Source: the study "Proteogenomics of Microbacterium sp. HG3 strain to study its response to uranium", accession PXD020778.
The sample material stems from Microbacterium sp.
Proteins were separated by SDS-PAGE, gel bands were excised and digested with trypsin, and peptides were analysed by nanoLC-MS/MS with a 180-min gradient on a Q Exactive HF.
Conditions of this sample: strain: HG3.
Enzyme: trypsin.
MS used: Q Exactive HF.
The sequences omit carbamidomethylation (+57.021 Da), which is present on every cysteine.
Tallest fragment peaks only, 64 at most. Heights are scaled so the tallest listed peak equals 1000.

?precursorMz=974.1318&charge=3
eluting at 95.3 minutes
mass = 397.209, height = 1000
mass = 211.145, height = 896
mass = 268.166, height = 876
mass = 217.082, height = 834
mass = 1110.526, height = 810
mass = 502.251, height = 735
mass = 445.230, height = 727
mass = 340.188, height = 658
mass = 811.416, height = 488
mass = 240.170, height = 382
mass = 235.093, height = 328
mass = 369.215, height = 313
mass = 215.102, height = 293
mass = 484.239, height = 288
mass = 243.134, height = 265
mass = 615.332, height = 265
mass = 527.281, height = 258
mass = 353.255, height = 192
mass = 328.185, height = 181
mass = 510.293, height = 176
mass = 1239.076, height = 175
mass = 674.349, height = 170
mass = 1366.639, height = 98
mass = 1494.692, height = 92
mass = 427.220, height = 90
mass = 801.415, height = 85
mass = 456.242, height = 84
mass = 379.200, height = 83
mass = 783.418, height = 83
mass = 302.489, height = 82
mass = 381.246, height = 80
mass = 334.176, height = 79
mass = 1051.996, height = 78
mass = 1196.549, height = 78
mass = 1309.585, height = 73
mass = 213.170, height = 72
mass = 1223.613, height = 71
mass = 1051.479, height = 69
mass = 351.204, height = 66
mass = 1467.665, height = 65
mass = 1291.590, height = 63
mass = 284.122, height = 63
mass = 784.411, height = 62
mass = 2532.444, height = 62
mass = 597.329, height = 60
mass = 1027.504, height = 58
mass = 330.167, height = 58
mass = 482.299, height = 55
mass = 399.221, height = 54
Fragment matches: y2 at 235.093 | y4 at 445.230 | y5 at 502.251 | y6 at 615.332 | y7 at 801.415 | b2 at 215.102 | b3 at 328.185 | b4 at 399.221 | b5 at 456.242 | b6 at 527.281 | b7 at 674.349 | b8 at 811.416 | b11 at 1110.526 | b15 at 1494.692 | y2-H2O at 217.082 | y3-H2O at 330.167 | y4-H2O at 427.220 | y5-H2O at 484.239 | y6-H2O at 597.329 | y7-H2O at 783.418 | b8-H2O(2+) at 397.209 | b22-H2O(2+) at 1051.479 | internal-PL at 211.145 | internal-LE at 243.134 | internal-LGP at 268.166 | internal-PLE at 340.188 | internal-LGPL at 381.246
First choice: DVLAGAFHPSDPESAHSTAASAWLGPLES (0.99)
Elemental formula: C129H190N34O44 | Calculated monoisotopic mass: 2919.3675 Da | Intensity explained: 80% | Protein: Acyl-CoA/acyl-ACP dehydrogenase (PWF71_12185, A0AAJ5SKD5) | Measured neutral mass: 2919.374 Da